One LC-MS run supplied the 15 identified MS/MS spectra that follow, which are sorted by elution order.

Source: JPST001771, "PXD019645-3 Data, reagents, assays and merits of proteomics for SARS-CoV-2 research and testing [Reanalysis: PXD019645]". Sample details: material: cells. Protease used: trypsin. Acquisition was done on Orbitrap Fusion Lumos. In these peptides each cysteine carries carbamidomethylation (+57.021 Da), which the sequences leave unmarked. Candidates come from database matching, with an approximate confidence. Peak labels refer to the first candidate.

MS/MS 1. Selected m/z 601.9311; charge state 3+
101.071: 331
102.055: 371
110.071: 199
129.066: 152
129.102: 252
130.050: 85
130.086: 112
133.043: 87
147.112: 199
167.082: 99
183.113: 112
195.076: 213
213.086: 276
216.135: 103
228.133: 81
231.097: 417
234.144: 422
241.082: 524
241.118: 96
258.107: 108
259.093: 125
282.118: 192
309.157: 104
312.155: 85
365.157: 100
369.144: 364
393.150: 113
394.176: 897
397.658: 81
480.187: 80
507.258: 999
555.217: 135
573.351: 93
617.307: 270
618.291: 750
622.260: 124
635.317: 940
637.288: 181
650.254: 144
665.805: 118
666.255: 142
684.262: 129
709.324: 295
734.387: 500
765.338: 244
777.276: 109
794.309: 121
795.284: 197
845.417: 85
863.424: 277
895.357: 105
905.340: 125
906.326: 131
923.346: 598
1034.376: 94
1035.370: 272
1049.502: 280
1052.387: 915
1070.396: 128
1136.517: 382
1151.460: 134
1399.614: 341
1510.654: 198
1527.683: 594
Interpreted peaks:
147.112 → y1 +K
234.144 → y2 +S
394.176 → y3 +C
507.258 → y4 +L
635.317 → y5 +Q
734.387 → y6 +V
863.424 → y7 +E
1049.502 → y9 +GE
1136.517 → y10 +S
637.288 → y11^2 +H
665.805 → y12^2 +G
709.324 → y13^2 +S
259.093 → b2 +EE
1070.396 → b10
129.102 → y1-H2O
130.086 → y1-NH3
216.135 → y2-H2O
617.307 → y5-H2O
618.291 → y5-NH3
309.157 → y5-H2O^2
845.417 → y7-H2O
1399.614 → y13-H2O
1527.683 → y14-H2O
241.082 → b2-H2O
369.144 → b3-H2O
650.254 → b6-H2O
794.309 → b8-H2O
795.284 → b8-NH3
397.658 → b8-H2O^2
923.346 → b9-H2O
1052.387 → b10-H2O
1151.460 → b11-H2O
102.055 → a1
231.097 → a2
228.133 → int. VQ
258.107 → int. EQ
282.118 → int. SGH
101.071 → immonium Q
110.071 → immonium H
133.043 → immonium C(cam)
Candidate: EEQSGHSGEEVQLCSK (almost certain)

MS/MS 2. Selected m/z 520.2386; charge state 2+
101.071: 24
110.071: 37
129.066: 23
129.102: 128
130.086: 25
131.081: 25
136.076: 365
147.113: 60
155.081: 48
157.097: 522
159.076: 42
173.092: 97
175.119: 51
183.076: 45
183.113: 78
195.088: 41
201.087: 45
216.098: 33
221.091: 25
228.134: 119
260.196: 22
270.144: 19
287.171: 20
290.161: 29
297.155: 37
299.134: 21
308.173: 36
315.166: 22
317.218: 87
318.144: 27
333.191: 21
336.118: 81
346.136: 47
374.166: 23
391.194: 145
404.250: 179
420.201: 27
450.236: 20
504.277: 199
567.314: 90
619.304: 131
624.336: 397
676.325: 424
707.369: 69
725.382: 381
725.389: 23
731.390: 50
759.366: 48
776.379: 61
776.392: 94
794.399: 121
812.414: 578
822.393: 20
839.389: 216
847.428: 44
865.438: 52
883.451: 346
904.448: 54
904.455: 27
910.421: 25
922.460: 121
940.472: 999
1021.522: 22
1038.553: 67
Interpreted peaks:
175.119 → y1 +R
391.194 → y3 +SE
504.277 → y4 +I
619.304 → y5 +D
676.325 → y6 +G
839.389 → y7 +Y
420.201 → y7^2
910.421 → y8 +A
201.087 → b2 +EA
374.166 → y3-NH3
183.076 → b2-H2O
346.136 → b3-H2O
173.092 → a2
336.118 → int. YGD
136.076 → immonium Y
Candidate: EAYGDISER (almost certain)

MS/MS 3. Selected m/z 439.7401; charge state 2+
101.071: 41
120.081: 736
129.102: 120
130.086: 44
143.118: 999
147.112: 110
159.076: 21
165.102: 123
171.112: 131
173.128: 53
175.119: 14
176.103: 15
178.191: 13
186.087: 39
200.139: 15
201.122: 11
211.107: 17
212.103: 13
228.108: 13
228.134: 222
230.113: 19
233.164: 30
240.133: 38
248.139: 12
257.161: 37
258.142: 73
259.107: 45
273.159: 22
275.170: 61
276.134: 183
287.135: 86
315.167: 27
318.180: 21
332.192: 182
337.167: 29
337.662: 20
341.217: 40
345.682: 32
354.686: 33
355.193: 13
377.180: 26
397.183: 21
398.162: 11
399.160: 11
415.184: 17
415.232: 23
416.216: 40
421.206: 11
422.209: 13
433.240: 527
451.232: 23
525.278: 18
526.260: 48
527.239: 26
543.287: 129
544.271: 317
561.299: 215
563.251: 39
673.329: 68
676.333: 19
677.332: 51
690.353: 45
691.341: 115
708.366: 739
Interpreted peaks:
147.112 → y1 +K
275.170 → y2 +Q
332.192 → y3 +G
433.240 → y4 +T
561.299 → y5 +Q
708.366 → y6 +F
354.686 → y6^2
171.112 → b2 +GL
318.180 → b3 +F
129.102 → y1-H2O
130.086 → y1-NH3
257.161 → y2-H2O
258.142 → y2-NH3
315.167 → y3-NH3
415.232 → y4-H2O
416.216 → y4-NH3
543.287 → y5-H2O
544.271 → y5-NH3
690.353 → y6-H2O
691.341 → y6-NH3
345.682 → y6-H2O^2
143.118 → a2
159.076 → int. TG
186.087 → int. GQ
212.103 → int. QT-H2O
230.113 → int. QT
248.139 → int. FQ-CO
276.134 → int. FQ
287.135 → int. QTG
377.180 → int. FQT
101.071 → immonium Q
120.081 → immonium F
Candidate: GLFQTGQK (almost certain)

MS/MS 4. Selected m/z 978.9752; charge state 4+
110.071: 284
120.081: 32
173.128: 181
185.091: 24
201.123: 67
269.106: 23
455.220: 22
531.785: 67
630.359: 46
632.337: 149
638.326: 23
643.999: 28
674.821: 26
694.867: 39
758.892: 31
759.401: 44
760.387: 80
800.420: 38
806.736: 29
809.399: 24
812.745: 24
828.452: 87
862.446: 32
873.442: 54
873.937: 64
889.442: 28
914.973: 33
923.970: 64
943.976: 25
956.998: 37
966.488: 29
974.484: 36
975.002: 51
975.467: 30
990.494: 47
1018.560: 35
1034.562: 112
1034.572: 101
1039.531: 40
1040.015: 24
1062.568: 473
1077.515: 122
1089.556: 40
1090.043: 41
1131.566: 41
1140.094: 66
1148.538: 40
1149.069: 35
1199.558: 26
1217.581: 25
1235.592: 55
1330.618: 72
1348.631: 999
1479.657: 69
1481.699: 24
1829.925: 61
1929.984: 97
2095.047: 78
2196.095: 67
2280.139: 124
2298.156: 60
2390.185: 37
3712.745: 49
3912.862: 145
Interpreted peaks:
632.337 → y6
760.387 → y7 +Q
889.442 → y8 +E
990.494 → y9 +T
1077.515 → y10 +S
1148.538 → y11 +A
1235.592 → y12 +S
1348.631 → y13 +P[Oxidation]
674.821 → y13^2
1479.657 → y14 +M
3712.745 → y35
201.123 → b2 +TV
630.359 → b6
828.452 → b8 +PT
1062.568 → b10 +PH
531.785 → b10^2
694.867 → b14^2
758.892 → b15^2 +Q
873.442 → b17^2 +TQ
923.970 → b18^2 +T
974.484 → b19^2 +T
2095.047 → b20 +F
2196.095 → b21 +T
1149.069 → b22^2 +T
1217.581 → y12-H2O
1330.618 → y13-H2O
800.420 → b16-H2O^2
1829.925 → b18-NH3
914.973 → b18-H2O^2
1929.984 → b19-H2O
1039.531 → b20-NH3^2
1089.556 → b21-H2O^2
1090.043 → b21-NH3^2
2280.139 → b22-NH3
1140.094 → b22-H2O^2
173.128 → a2
1034.572 → a10
3912.862 → parent
269.106 → int. HM
455.220 → int. PTGAQ
110.071 → immonium H
120.081 → immonium F
759.401 → b15^2 iso1
873.937 → b17^2 iso1
Candidate: TVATTRPTPHPTGAQTQTTFTTHMP[Oxidation]SASTEQPTATSR (highly likely) / TVATTRPTPHPTGAQTQTTFTTHM[Oxidation]PSASTEQPTATSR (less likely)

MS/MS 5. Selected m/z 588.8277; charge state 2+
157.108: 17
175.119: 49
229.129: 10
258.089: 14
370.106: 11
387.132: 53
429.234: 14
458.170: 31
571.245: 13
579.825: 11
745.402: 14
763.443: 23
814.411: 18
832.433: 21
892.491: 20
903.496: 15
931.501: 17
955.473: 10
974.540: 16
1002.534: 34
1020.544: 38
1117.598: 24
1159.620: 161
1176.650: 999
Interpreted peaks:
175.119 → y1 +R
763.443 → y7
892.491 → y8 +E
1020.544 → y9 +Q
745.402 → b6
832.433 → b7 +S
931.501 → b8 +V
1002.534 → b9 +A
157.108 → y1-H2O
229.129 → y2-NH3
814.411 → b7-H2O
974.540 → a9
579.825 → parent-H2O^2
1176.650 → parent
Candidate: RQEFLASVAR (almost certain)

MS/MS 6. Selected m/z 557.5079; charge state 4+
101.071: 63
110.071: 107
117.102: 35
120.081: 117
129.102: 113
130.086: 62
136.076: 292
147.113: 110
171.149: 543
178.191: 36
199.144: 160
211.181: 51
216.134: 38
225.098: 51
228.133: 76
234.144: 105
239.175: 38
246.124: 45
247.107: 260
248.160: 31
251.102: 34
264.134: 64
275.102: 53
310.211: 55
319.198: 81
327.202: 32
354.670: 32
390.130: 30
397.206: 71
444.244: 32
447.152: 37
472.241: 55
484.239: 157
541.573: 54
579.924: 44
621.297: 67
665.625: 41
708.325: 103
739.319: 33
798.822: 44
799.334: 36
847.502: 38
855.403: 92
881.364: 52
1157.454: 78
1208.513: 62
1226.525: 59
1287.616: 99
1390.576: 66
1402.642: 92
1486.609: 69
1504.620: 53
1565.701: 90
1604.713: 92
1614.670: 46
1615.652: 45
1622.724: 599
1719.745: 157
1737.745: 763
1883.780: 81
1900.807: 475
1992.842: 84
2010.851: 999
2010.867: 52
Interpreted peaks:
147.113 → y1 +K
234.144 → y2 +S
397.206 → y3 +Y
484.239 → y4 +S
621.297 → y5 +H
708.325 → y6 +S
354.670 → y6^2
855.403 → y7 +F
1287.616 → y10 +RFE
1402.642 → y11 +D
1565.701 → y12 +Y
1622.724 → y13 +G
541.573 → y13^3
1737.745 → y14 +D
579.924 → y14^3
1900.807 → y15 +Y
199.144 → b2 +VV
327.202 → b3 +Q
129.102 → y1-H2O
130.086 → y1-NH3
216.134 → y2-H2O
1604.713 → y13-H2O
1719.745 → y14-H2O
1883.780 → y15-NH3
2010.867 → y16-H2O
171.149 → a2
225.098 → int. SH
228.133 → int. VQ
251.102 → int. SY
101.071 → immonium Q
110.071 → immonium H
120.081 → immonium F
136.076 → immonium Y
Candidate: VVQYDGYDRFEFSHSYSK (almost certain)

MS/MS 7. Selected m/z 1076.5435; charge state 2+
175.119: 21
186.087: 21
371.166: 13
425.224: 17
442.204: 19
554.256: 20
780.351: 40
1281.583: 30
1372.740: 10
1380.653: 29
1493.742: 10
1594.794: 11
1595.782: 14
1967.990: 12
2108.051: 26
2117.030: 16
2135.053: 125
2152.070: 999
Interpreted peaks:
175.119 → y1 +R
554.256 → y4 +EYS
780.351 → y6 +PE
186.087 → b2 +NA
371.166 → b4 +GQ
442.204 → b5 +A
1372.740 → b13
1281.583 → y10-NH3
1380.653 → y11-NH3
1493.742 → y12-NH3
1594.794 → y13-NH3
2152.070 → parent
Candidate: NAGQAVTIVAQYRPEEYSR (highly likely)

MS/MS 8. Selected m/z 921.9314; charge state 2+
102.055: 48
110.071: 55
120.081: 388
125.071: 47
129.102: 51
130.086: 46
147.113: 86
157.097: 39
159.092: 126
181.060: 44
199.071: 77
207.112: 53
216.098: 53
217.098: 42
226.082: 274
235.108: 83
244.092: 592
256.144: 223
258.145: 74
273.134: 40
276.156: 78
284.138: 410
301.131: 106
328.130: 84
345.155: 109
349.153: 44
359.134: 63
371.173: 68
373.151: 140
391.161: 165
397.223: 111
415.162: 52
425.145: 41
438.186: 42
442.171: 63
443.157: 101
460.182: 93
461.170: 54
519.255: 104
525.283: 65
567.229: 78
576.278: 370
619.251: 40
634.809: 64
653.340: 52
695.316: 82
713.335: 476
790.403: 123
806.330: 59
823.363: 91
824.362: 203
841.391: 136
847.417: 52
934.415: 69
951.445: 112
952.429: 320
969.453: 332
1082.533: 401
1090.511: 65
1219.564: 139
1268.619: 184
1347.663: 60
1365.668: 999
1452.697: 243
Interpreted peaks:
147.113 → y1 +K
276.156 → y2 +E
519.255 → y4 +GW
576.278 → y5 +G
713.335 → y6 +H
841.391 → y7 +Q
969.453 → y8 +Q
1082.533 → y9 +I
1268.619 → y10 +W
634.809 → y10^2
1365.668 → y11 +P
1452.697 → y12 +S
244.092 → b2 +EN
391.161 → b3 +F
129.102 → y1-H2O
130.086 → y1-NH3
258.145 → y2-H2O
695.316 → y6-H2O
824.362 → y7-NH3
951.445 → y8-H2O
952.429 → y8-NH3
1347.663 → y11-H2O
226.082 → b2-H2O
373.151 → b3-H2O
460.182 → b4-H2O
461.170 → b4-NH3
102.055 → a1
216.098 → a2
207.112 → int. FS-CO
217.098 → int. FS-H2O
235.108 → int. FS
256.144 → int. PW-CO
284.138 → int. PW
301.131 → int. GGW
349.153 → int. NFS
371.173 → int. SPW
397.223 → int. PWI
438.186 → int. HGGW
525.283 → int. PWIQ
653.340 → int. PWIQQ
790.403 → int. PWIQQH
110.071 → immonium H
120.081 → immonium F
159.092 → immonium W
Candidate: ENFSPWIQQHGGWEK (almost certain)

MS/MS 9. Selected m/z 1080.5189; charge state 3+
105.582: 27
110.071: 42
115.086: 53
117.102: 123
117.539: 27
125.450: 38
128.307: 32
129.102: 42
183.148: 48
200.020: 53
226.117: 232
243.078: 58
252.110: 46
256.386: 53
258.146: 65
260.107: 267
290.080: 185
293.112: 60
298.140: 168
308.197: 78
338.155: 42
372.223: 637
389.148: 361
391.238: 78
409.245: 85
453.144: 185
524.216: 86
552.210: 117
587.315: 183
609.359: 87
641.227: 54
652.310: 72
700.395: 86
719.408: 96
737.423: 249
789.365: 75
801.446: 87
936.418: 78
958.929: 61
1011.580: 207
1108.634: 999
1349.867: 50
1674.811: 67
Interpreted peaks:
372.223 → y3 +PQK
587.315 → y5 +SQ
700.395 → y6 +I
801.446 → y7 +T
1011.580 → y9 +PL
1108.634 → y10 +P
260.107 → b2 +VC
389.148 → b3 +E
552.210 → b4 +Y
129.102 → y1-H2O
258.146 → y2-NH3
524.216 → a4
226.117 → int. QP
252.110 → int. HN
290.080 → int. CE
293.112 → int. EY
308.197 → int. PPL
409.245 → int. PPLT
453.144 → int. CEY
609.359 → int. PPLTIS
110.071 → immonium H
Candidate: VCEYVGTLEHNHFSDGASQPPLTISQPQK (highly likely)

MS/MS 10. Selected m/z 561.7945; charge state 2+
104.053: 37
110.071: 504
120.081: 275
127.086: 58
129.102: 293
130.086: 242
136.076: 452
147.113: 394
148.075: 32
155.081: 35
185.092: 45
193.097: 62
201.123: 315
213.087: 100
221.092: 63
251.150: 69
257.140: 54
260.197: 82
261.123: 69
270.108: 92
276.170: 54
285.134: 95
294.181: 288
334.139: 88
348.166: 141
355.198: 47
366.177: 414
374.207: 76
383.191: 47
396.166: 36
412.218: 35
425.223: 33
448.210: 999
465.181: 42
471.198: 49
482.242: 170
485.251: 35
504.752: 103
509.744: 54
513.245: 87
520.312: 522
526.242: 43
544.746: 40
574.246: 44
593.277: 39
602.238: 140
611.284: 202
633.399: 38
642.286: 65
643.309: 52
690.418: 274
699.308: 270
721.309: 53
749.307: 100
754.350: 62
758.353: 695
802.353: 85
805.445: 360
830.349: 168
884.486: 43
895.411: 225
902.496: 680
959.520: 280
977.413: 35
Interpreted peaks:
147.113 → y1 +K
260.197 → y2 +L
520.312 → y4 +PY
633.399 → y5 +L
690.418 → y6 +G
805.445 → y7 +D
902.496 → y8 +P
959.520 → y9 +G
221.092 → b2 +YG
129.102 → y1-H2O
130.086 → y1-NH3
884.486 → y8-H2O
193.097 → a2
270.108 → int. GPD
374.207 → int. LPY
383.191 → int. PDGL
643.309 → int. PDGLPY
136.076 → immonium Y
Candidate: YGPDGLPYLK (almost certain)

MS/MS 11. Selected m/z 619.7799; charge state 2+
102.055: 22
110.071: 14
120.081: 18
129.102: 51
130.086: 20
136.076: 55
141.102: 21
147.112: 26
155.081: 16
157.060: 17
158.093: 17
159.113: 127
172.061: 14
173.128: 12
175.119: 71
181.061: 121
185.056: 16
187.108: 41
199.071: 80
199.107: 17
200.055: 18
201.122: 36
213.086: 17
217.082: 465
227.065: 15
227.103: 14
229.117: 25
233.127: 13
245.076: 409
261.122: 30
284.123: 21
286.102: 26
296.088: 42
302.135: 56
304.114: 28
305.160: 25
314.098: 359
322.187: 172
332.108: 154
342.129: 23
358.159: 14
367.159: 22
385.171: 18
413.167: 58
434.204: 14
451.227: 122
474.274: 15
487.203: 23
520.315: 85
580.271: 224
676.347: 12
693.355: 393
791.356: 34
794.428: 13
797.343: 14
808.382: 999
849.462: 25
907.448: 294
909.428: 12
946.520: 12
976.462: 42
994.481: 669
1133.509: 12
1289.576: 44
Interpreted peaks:
175.119 → y1 +R
322.187 → y2 +F
451.227 → y3 +E
580.271 → y4 +E
693.355 → y5 +L
808.382 → y6 +D
907.448 → y7 +V
994.481 → y8 +S
245.076 → b2 +DE
332.108 → b3 +S
158.093 → y1-NH3
305.160 → y2-NH3
434.204 → y3-NH3
791.356 → y6-NH3
976.462 → y8-H2O
227.065 → b2-H2O
314.098 → b3-H2O
413.167 → b4-H2O
217.082 → a2
304.114 → a3
159.113 → int. SV-CO
187.108 → int. SV
201.122 → int. DL-CO
229.117 → int. DL
284.123 → int. SVD-H2O
302.135 → int. SVD
358.159 → int. DLE
487.203 → int. DLEE
102.055 → immonium E
120.081 → immonium F
Candidate: DESVDLEEFR (almost certain)

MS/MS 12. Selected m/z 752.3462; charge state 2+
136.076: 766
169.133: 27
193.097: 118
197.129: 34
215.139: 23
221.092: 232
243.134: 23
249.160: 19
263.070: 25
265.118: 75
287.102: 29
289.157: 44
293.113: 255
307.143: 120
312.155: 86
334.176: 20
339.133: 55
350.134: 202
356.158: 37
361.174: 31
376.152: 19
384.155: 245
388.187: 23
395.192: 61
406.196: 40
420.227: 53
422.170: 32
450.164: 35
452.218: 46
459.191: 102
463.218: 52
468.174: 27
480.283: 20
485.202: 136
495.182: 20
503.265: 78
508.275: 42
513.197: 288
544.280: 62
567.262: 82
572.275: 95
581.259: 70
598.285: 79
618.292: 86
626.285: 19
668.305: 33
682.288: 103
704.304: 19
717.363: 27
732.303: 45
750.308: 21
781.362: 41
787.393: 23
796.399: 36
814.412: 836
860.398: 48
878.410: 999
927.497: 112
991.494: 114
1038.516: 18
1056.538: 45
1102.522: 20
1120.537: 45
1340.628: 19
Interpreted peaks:
307.143 → y2 +CK
420.227 → y3 +L
567.262 → y4 +M[Oxidation]
682.288 → y5 +D
781.362 → y6 +V
878.410 → y7 +P
991.494 → y8 +I
1120.537 → y9 +E
1340.628 → y11 +GY
221.092 → b2 +YG
384.155 → b3 +Y
513.197 → b4 +E
626.285 → b5 +I
503.265 → y4-CH4SO
618.292 → y5-CH4SO
717.363 → y6-CH4SO
814.412 → y7-CH4SO
860.398 → y7-H2O
927.497 → y8-CH4SO
1056.538 → y9-CH4SO
1102.522 → y9-H2O
495.182 → b4-H2O
193.097 → a2
356.158 → a3
485.202 → a4
598.285 → a5
169.133 → int. PV-CO
197.129 → int. PV
215.139 → int. EI-CO
243.134 → int. EI
263.070 → int. DM[Oxidation]
265.118 → int. YE-CO
293.113 → int. YE
312.155 → int. PVD
350.134 → int. GYE
376.152 → int. DM[Oxidation]L
388.187 → int. YEI-H2O
406.196 → int. YEI
459.191 → int. PVDM[Oxidation]
463.218 → int. GYEI
572.275 → int. PVDM[Oxidation]L
732.303 → int. PVDM[Oxidation]LC
136.076 → immonium Y
Candidate: YGYEIPVDM[Oxidation]LCK (almost certain)

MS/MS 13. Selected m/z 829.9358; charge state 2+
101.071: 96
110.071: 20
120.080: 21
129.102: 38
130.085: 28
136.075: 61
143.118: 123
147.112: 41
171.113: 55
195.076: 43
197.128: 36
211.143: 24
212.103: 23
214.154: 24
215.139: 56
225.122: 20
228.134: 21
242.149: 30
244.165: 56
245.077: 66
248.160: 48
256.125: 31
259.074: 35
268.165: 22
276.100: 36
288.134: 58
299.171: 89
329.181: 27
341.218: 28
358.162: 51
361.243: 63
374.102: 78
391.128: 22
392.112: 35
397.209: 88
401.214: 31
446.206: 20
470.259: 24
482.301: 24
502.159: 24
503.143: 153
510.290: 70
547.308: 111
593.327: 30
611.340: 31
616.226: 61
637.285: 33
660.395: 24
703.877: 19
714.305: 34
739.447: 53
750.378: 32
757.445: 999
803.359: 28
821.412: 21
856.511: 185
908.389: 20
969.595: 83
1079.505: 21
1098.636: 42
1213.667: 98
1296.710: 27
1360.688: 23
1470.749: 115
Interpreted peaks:
147.112 → y1 +K
248.160 → y2 +T
361.243 → y3 +L
547.308 → y5 +GE
660.395 → y6 +L
757.445 → y7 +P
856.511 → y8 +V
969.595 → y9 +L
1098.636 → y10 +E
1213.667 → y11 +D
1360.688 → y12 +M[Oxidation]
171.113 → b2 +AV
299.171 → b3 +Q
446.206 → b4 +M[Oxidation]
803.359 → b7 +DEL
129.102 → y1-H2O
130.085 → y1-NH3
1296.710 → y12-CH4SO
1470.749 → y13-H2O
143.118 → a2
197.128 → int. VP
211.143 → int. PL
215.139 → int. LT
228.134 → int. VQ
245.077 → int. DE
268.165 → int. PLG
276.100 → int. QM[Oxidation]
358.162 → int. DEL
374.102 → int. M[Oxidation]DE-H2O
391.128 → int. QM[Oxidation]D
392.112 → int. M[Oxidation]DE
397.209 → int. PLGE
510.290 → int. PLGEL
611.340 → int. PLGELT
101.071 → immonium Q
Candidate: AVQM[Oxidation]DELVPLGELTK (almost certain)

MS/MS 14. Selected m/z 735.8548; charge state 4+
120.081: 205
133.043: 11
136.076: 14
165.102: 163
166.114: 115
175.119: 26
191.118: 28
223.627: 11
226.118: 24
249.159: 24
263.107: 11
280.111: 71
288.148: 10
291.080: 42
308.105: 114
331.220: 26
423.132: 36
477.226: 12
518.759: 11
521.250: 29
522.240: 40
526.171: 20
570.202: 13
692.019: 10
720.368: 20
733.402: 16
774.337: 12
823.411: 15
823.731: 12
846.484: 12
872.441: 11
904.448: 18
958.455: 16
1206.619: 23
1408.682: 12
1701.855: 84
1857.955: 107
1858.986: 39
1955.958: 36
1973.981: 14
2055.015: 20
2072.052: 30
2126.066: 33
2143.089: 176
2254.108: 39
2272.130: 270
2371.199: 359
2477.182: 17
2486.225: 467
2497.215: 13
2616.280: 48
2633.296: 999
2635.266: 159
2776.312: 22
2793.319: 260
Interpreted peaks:
175.119 → y1 +R
331.220 → y2 +R
166.114 → y2^2
223.627 → y3^2 +D
288.148 → y4^2 +E
904.448 → y7 +LSE
1701.855 → y15
1857.955 → y16 +R
2072.052 → y18 +VD
2143.089 → y19 +A
2272.130 → y20 +E
2371.199 → y21 +V
2486.225 → y22 +D
2633.296 → y23 +F
2793.319 → y24 +C
308.105 → b2 +FC
570.202 → b4 +FD
774.337 → y6-NH3
958.455 → y8-NH3
1955.958 → y17-NH3
2055.015 → y18-NH3
2126.066 → y19-NH3
2254.108 → y20-H2O
2616.280 → y23-NH3
2776.312 → y24-NH3
280.111 → a2
423.132 → int. CFD
120.081 → immonium F
133.043 → immonium C(cam)
Candidate: FCFDVEAVDRPGVITMQALSEEDRR (almost certain)

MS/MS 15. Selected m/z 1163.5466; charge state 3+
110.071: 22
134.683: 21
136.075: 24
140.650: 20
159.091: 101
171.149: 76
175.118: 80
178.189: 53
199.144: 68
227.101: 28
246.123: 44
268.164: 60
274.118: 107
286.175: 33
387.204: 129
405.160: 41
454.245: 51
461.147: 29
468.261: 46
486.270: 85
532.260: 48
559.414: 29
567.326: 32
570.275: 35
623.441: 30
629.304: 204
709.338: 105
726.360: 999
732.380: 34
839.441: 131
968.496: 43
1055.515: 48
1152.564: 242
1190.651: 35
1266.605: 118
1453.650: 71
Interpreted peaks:
175.118 → y1 +R
532.260 → y4 +PME
629.304 → y5 +P
726.360 → y6 +P
839.441 → y7 +L
968.496 → y8 +E
1055.515 → y9 +S
1152.564 → y10 +P
1266.605 → y11 +N
199.144 → b2 +VV
286.175 → b3 +S
709.338 → y6-NH3
268.164 → b3-H2O
454.245 → b4-H2O
567.326 → b5-H2O
171.149 → a2
246.123 → int. SW-CO
274.118 → int. SW
387.204 → int. SWL
405.160 → int. PFC
486.270 → int. VSWL
110.071 → immonium H
159.091 → immonium W
Candidate: VVSWLVSAEGSHPDPAPFCADNPSELPPPMER (highly likely)